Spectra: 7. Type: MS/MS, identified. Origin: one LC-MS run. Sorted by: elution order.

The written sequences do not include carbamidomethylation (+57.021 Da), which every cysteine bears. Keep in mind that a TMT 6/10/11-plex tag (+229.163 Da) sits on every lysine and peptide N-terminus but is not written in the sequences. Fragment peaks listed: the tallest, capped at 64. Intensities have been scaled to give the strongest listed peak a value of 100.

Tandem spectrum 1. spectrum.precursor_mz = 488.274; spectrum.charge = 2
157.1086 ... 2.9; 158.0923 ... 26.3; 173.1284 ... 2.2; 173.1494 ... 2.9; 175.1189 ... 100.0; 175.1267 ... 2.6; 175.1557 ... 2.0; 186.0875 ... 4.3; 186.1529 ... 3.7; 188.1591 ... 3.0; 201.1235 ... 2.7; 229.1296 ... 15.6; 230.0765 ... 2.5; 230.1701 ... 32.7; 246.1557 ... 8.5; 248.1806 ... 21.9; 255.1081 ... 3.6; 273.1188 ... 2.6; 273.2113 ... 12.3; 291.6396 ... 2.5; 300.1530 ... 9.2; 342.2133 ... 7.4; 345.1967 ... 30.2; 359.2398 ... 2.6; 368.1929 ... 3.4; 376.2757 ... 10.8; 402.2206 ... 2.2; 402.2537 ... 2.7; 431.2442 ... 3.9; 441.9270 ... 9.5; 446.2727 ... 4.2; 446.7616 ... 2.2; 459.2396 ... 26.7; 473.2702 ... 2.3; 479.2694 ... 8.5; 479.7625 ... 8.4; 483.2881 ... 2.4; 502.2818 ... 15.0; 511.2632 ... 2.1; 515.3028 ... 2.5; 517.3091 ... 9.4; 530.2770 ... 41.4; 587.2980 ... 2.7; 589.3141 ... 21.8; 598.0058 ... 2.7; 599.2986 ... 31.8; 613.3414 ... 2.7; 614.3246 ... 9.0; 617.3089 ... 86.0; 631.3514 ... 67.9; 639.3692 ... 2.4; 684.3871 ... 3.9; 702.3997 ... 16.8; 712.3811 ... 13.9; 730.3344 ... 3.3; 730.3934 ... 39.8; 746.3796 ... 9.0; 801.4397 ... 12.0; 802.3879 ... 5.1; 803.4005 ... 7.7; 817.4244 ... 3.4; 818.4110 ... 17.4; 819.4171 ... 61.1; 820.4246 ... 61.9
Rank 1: DNASLAR
Confidence: almost certain
Chemical formula: C37[13C]4H71N12[15N]O14; Protein match: Vimentin (VIM, P08670); Residues: 211-217; Taxon: Homo sapiens
Fragment matches: 157.1086 is y1-H2O, 158.0923 is y1-NH3, 173.1284 is int SL-CO, 175.1189 is y1, 186.0875 is int NA, 201.1235 is int SL, 229.1296 is y2-NH3, 230.1701 is cleaved tag, 246.1557 is y2, 255.1081 is int NAS-H2O, 273.1188 is int NAS, 342.2133 is y3-NH3, 345.1967 is b1, 359.2398 is y3, 431.2442 is a2, 446.2727 is y4, 459.2396 is b2, 479.2694 is prec-H2O++, 479.7625 is prec-NH3++, 502.2818 is a3, 517.3091 is y5, 530.2770 is b3, 589.3141 is a4, 599.2986 is b4-H2O, 613.3414 is y6-H2O, 614.3246 is y6-NH3, 617.3089 is b4, 631.3514 is y6, 702.3997 is a5, 712.3811 is b5-H2O, 730.3934 is b5

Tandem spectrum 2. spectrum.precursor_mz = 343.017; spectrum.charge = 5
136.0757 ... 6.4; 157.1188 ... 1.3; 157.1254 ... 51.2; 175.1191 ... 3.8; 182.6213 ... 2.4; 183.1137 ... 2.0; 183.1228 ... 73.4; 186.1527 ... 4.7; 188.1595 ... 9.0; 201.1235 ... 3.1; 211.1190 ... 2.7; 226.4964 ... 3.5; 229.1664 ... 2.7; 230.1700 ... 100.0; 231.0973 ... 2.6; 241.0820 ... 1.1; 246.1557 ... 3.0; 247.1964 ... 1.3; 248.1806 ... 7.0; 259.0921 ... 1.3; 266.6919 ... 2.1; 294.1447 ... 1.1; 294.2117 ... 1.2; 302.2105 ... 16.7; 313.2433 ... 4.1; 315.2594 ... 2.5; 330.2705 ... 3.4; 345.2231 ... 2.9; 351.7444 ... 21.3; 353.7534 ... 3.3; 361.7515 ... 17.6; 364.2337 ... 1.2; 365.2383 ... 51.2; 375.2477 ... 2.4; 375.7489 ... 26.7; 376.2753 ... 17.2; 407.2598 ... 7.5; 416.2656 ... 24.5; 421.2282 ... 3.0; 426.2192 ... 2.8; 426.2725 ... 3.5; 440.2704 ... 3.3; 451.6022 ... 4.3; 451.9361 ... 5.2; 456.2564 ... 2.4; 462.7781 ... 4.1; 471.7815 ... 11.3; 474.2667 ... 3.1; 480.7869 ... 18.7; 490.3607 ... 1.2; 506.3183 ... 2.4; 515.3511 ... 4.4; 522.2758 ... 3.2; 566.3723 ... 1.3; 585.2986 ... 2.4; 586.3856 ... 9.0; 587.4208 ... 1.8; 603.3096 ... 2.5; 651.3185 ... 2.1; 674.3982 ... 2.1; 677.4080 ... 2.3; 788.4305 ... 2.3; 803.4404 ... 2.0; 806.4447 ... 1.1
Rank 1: KYEEVARK with an M+1 precursor
Confidence: almost certain
Chemical formula: C69[13C]12H135N16[15N]3O20
Fragment matches: 136.0757 is immonium Y, 230.1700 is cleaved tag, 266.6919 is y2++, 302.2105 is y3++, 351.7444 is y4++, 375.7489 is b2++, 376.2753 is y1, 407.2598 is y5-H2O++, 416.2656 is y5++, 440.2704 is b3++, 456.2564 is int EVAR, 471.7815 is y6-H2O++, 480.7869 is y6++, 515.3511 is y2-NH3, 586.3856 is y3-NH3

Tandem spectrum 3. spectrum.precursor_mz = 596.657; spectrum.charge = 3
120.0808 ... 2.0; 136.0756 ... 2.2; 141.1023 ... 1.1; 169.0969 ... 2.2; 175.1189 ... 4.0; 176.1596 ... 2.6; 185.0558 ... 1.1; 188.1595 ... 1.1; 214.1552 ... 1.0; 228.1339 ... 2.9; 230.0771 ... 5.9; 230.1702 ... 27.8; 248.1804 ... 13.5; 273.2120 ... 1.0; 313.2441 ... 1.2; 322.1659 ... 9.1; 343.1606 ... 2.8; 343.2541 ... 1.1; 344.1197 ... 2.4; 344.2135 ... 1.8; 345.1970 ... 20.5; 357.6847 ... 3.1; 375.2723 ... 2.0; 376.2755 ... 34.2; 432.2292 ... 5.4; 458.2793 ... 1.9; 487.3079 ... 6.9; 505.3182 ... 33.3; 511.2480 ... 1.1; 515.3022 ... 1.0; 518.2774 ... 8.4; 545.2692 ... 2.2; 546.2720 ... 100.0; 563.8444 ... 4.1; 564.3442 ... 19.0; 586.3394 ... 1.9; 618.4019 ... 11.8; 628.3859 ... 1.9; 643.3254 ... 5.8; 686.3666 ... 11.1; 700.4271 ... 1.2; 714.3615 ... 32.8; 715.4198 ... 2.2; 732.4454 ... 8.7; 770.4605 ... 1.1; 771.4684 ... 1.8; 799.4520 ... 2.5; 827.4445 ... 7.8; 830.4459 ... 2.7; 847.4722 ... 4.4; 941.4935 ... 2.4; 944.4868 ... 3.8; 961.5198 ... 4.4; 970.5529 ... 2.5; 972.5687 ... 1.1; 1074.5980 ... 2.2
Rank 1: N[+0.9840]SNPALNDNLEK
Confidence: almost certain
Chemical formula: C70[13C]8H128N18[15N]2O27; Protein match: Chloride intracellular channel protein 1 (CLIC1, O00299); Residues: 120-131; Taxon: Homo sapiens
Fragment matches: 141.1023 is int PA-CO, 169.0969 is int PA, 228.1339 is int LN, 230.0771 is int ND, 230.1702 is cleaved tag, 343.1606 is int LND, 344.1197 is int NDN, 345.1970 is b1, 376.2755 is y1, 432.2292 is b2, 487.3079 is y2-H2O, 505.3182 is y2, 511.2480 is int PALND, 518.2774 is a3, 546.2720 is b3, 618.4019 is y3, 643.3254 is b4, 686.3666 is a5, 714.3615 is b5, 715.4198 is y4-NH3, 732.4454 is y4, 799.4520 is a6, 827.4445 is b6, 830.4459 is y5-NH3, 847.4722 is y5, 941.4935 is b7, 944.4868 is y6-NH3, 961.5198 is y6, 1074.5980 is y7

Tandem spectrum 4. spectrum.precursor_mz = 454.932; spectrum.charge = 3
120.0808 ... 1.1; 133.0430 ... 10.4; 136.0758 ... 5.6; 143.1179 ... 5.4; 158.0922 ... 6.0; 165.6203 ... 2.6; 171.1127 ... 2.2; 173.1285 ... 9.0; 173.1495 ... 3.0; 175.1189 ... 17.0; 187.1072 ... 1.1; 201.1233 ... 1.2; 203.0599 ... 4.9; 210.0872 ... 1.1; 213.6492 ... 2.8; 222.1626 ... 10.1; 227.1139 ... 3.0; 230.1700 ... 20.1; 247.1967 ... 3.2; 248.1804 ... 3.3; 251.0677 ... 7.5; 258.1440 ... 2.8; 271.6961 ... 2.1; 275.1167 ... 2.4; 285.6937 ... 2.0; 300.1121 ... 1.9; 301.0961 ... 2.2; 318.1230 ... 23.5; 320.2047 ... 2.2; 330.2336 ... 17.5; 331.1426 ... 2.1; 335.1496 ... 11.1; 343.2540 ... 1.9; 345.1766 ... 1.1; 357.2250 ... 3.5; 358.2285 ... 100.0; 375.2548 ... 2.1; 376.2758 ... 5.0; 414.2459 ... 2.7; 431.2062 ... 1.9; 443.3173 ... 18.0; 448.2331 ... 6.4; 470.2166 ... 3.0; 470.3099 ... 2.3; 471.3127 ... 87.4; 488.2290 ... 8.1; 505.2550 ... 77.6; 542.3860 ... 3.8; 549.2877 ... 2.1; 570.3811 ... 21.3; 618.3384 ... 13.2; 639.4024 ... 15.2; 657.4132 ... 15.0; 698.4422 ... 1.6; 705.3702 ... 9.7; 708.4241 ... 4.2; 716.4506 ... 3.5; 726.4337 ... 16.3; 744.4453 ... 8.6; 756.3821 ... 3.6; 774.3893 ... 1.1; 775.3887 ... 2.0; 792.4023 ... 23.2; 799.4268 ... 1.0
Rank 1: QIVSSIGLCR with an M+1 precursor
Confidence: almost certain
Chemical formula: C55[13C]4H105N16[15N]O17S; Protein match: Nephronectin (NPNT, Q6UXI9); Residues: 28-37; Taxon: Homo sapiens
Fragment matches: 133.0430 is immonium C(cam), 143.1179 is int IG-CO, 158.0922 is y1-NH3, 171.1127 is int IG, 173.1285 is int SI-CO, 175.1189 is y1, 187.1072 is int VS, 201.1233 is int SI, 230.1700 is cleaved tag, 258.1440 is int SIG, 318.1230 is y2-NH3, 330.2336 is a1, 331.1426 is int GLC, 335.1496 is y2, 345.1766 is int SSIG, 358.2285 is b1, 431.2062 is y3-NH3, 443.3173 is a2, 448.2331 is y3, 471.3127 is b2, 488.2290 is y4-NH3, 505.2550 is y4, 542.3860 is a3, 570.3811 is b3, 618.3384 is y5, 639.4024 is b4-H2O, 657.4132 is b4, 705.3702 is y6, 716.4506 is a5, 726.4337 is b5-H2O, 744.4453 is b5, 774.3893 is y7-H2O, 775.3887 is y7-H2O 13C, 792.4023 is y7

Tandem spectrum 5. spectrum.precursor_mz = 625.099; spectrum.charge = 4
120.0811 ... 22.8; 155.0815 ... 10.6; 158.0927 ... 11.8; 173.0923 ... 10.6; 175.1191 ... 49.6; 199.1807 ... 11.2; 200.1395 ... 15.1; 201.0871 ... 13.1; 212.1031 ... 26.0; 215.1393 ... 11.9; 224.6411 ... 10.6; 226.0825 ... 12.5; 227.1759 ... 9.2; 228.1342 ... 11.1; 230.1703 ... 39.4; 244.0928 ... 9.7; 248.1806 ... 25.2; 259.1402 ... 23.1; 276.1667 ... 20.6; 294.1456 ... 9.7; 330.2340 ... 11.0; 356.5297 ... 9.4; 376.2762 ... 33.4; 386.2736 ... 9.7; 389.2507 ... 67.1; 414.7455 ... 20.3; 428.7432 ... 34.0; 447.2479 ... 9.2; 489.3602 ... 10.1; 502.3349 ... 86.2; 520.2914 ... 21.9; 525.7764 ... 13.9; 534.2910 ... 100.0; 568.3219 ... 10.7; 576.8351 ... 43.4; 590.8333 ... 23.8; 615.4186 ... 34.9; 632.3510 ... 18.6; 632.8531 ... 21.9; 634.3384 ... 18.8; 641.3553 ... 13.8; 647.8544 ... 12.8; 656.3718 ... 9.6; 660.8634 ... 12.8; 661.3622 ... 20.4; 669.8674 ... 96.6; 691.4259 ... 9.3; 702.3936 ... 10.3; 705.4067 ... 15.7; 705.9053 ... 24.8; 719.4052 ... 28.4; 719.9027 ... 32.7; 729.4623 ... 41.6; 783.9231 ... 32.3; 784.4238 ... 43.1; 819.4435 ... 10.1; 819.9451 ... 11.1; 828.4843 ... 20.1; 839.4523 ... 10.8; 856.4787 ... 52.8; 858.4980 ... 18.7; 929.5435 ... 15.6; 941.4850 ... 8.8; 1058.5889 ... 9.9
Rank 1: RWFHPNITGVEAENLLLTR with an M+2 precursor
Confidence: almost certain
Chemical formula: C111[13C]4H180N31[15N]O30; Protein match: Tyrosine-protein phosphatase non-receptor type 11 (PTPN11, Q06124); Residues: 5-23; Taxon: Homo sapiens
Fragment matches: 120.0811 is immonium F, 158.0927 is y1-NH3, 173.0923 is int EA-CO, 175.1191 is y1, 199.1807 is int LL-CO, 200.1395 is int NI-CO, 201.0871 is int EA, 212.1031 is int PN, 215.1393 is int IT, 226.0825 is int EN-H2O, 227.1759 is int LL, 228.1342 is int NI, 230.1703 is cleaved tag, 244.0928 is int EN, 259.1402 is y2-NH3, 276.1667 is y2, 356.5297 is b6+++, 386.2736 is b1, 389.2507 is y3, 428.7432 is b4++, 502.3349 is y4, 525.7764 is b6-NH3++, 534.2910 is b6++, 590.8333 is b7++, 615.4186 is y5, 632.3510 is b8-H2O++, 632.8531 is b8-H2O++ 13C, 641.3553 is b8++, 660.8634 is b9-H2O++, 661.3622 is b9-H2O++ 13C, 669.8674 is b9++, 691.4259 is a3, 702.3936 is b3-NH3, 705.9053 is y13-H2O++, 729.4623 is y6, 783.9231 is b11++, 784.4238 is b11++ 13C, 819.4435 is b12++, 819.9451 is b12++ 13C, 828.4843 is a4, 839.4523 is b4-NH3, 856.4787 is b4, 858.4980 is y7, 929.5435 is y8, 1058.5889 is y9

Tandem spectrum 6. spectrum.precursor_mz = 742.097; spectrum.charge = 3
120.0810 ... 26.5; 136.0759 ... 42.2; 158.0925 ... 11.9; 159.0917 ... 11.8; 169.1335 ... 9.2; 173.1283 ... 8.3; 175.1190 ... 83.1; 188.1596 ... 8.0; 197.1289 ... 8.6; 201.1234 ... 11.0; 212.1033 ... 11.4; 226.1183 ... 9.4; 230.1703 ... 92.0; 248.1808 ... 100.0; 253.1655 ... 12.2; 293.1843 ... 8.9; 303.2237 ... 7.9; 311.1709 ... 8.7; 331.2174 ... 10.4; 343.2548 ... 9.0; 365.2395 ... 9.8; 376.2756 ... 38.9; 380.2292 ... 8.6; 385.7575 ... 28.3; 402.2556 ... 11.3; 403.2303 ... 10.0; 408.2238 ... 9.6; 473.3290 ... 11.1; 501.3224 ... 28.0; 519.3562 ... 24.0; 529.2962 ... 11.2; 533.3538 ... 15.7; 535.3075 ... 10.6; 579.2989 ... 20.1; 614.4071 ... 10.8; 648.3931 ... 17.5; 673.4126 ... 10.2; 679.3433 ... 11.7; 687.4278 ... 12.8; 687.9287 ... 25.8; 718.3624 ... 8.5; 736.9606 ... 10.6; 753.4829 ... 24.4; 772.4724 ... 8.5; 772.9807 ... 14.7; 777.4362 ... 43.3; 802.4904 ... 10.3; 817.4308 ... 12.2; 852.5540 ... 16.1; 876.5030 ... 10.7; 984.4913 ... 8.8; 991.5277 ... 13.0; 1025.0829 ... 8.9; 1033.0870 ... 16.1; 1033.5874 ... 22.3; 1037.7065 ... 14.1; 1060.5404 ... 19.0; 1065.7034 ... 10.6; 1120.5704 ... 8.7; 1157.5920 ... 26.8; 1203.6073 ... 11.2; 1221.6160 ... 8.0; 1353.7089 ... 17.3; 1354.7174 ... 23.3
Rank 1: TAVLRVPVPPNVAFELDR with an M+2 precursor
Confidence: highly likely
Chemical formula: C99[13C]4H169N26[15N]O27; Protein match: Rho guanine nucleotide exchange factor 1 (ARHGEF1, Q92888); Residues: 107-124; Taxon: Homo sapiens
Fragment matches: 120.0810 is immonium F, 158.0925 is y1-NH3, 175.1190 is y1, 230.1703 is cleaved tag, 303.2237 is a1, 311.1709 is int PNV, 331.2174 is b1, 385.7575 is b5++, 402.2556 is b2, 403.2303 is y3, 408.2238 is int VPPN, 473.3290 is a3, 501.3224 is b3, 533.3538 is b8++, 579.2989 is y10++, 614.4071 is b4, 679.3433 is y5, 687.4278 is b11++, 687.9287 is b11++ 13C, 736.9606 is b12++, 753.4829 is b5-NH3, 772.4724 is b13++, 772.9807 is b13++ 13C, 852.5540 is b6-NH3, 1037.7065 is a8, 1060.5404 is y9, 1065.7034 is b8, 1157.5920 is y10, 1353.7089 is y12, 1354.7174 is y12 13C

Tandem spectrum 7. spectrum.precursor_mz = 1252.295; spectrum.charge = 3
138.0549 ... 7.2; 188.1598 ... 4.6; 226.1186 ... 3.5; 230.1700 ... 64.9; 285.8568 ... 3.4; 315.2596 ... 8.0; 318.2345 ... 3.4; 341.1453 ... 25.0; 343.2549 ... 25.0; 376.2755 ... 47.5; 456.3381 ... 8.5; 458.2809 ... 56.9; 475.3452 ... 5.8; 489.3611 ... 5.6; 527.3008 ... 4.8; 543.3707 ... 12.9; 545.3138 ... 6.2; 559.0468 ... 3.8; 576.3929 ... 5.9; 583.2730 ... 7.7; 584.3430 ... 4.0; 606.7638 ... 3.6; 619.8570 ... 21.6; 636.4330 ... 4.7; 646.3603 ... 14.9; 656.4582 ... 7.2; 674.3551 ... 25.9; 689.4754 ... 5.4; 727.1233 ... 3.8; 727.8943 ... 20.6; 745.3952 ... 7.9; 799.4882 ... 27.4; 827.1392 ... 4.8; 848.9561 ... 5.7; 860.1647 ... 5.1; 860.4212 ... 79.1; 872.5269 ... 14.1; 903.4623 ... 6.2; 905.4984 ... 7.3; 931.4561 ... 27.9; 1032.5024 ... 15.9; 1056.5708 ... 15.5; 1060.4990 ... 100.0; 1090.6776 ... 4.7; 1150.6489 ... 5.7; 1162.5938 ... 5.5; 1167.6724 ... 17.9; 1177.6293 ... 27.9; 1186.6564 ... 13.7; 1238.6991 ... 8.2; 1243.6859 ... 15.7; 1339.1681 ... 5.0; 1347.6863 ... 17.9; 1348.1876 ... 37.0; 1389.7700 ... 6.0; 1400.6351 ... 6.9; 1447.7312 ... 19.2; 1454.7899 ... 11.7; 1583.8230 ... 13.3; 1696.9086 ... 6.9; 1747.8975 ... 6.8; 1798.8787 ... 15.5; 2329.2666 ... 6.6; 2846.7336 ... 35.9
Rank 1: LDSEADAEPQDLESTNLLESEAPRDYFLK with an M+1 precursor
Confidence: almost certain
Chemical formula: C158[13C]8H259N37[15N]2O59; Protein match: E3 ubiquitin-protein ligase TRIM47 (TRIM47, Q96LD4); Residues: 397-425; Taxon: Homo sapiens
Fragment matches: 226.1186 is int PQ, 230.1700 is cleaved tag, 315.2596 is a1, 341.1453 is int PQD, 343.2549 is b1, 376.2755 is y1, 458.2809 is b2, 489.3611 is y2, 527.3008 is b3-H2O, 545.3138 is b3, 583.2730 is int PQDLE, 584.3430 is y7++, 619.8570 is y8++, 636.4330 is y3, 646.3603 is a4, 674.3551 is b4, 727.8943 is y10++, 745.3952 is b5, 799.4882 is y4, 848.9561 is y12++, 860.4212 is b6, 903.4623 is a7, 905.4984 is y13++, 931.4561 is b7, 1032.5024 is a8, 1056.5708 is y16++, 1060.4990 is b8, 1150.6489 is y7-NH3, 1167.6724 is y7, 1177.6293 is y18++, 1238.6991 is y8, 1339.1681 is y21-NH3++, 1347.6863 is y21++, 1348.1876 is y21++ 13C, 1400.6351 is b11, 1447.7312 is y23++, 1454.7899 is y10, 1583.8230 is y11, 1696.9086 is y12

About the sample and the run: Sample organism: Homo sapiens. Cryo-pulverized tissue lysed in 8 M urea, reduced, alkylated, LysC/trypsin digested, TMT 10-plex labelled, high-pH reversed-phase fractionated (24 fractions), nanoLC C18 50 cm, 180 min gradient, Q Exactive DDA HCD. Conditions of this sample: material: lung tissue; clinical group: never-smoker lung adenocarcinoma without EGFR or ALK alteration; extract: tryptic peptides, high-pH reversed-phase fraction, global proteome; fraction: 17. The protease here was trypsin. Instrument and fragmentation method: Q Exactive, HCD.